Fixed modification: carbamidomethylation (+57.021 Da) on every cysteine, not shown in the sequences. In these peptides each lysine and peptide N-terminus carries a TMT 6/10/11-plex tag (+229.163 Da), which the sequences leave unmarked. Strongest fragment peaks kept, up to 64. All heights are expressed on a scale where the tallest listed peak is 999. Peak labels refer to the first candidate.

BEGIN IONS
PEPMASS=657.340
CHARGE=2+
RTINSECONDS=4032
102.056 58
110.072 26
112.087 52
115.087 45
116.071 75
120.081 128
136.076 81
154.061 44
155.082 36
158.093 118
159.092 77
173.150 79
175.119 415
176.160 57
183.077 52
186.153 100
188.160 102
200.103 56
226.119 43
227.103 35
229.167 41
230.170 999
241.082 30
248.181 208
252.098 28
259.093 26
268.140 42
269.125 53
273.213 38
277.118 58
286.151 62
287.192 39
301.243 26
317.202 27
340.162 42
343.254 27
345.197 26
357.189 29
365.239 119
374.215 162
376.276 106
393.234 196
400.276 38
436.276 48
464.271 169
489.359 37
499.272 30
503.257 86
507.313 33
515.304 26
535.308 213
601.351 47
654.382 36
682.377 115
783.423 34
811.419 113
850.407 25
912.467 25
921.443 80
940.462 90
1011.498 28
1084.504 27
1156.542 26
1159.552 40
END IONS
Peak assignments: {"175.119": "y1", "374.215": "y3", "503.257": "y4", "850.407": "y7", "921.443": "y8", "393.234": "b1", "464.271": "b2", "535.308": "b3", "682.377": "b4", "811.419": "b5", "940.462": "b6", "1011.498": "b7", "158.093": "y1-NH3", "286.151": "y2-NH3", "357.189": "y3-NH3", "365.239": "a1", "436.276": "a2", "507.313": "a3", "654.382": "a4", "783.423": "a5", "912.467": "a6", "200.103": "AQ internal", "241.082": "EE-H2O internal", "259.093": "EE internal", "277.118": "FE internal", "102.056": "E immonium", "112.087": "R-NH3 immonium", "120.081": "F immonium", "136.076": "Y immonium", "230.170": "tag ion"}
Candidate: YAAFEEAQR
Match confidence: 0.99
Chemical formula: C56[13C]4H89N14[15N]O18
Theoretical neutral mass: 1312.6615 Da
Explained intensity: 68%
Measured neutral mass: 1312.665 Da
Residues the ladder does not order: none

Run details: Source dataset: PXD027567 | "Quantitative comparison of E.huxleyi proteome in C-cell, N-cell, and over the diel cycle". The biological source of the sample is Emiliania huxleyi. For digestion, trypsin was used. Fragmentation was carried out by HCD, with Q Exactive HF as the instrument.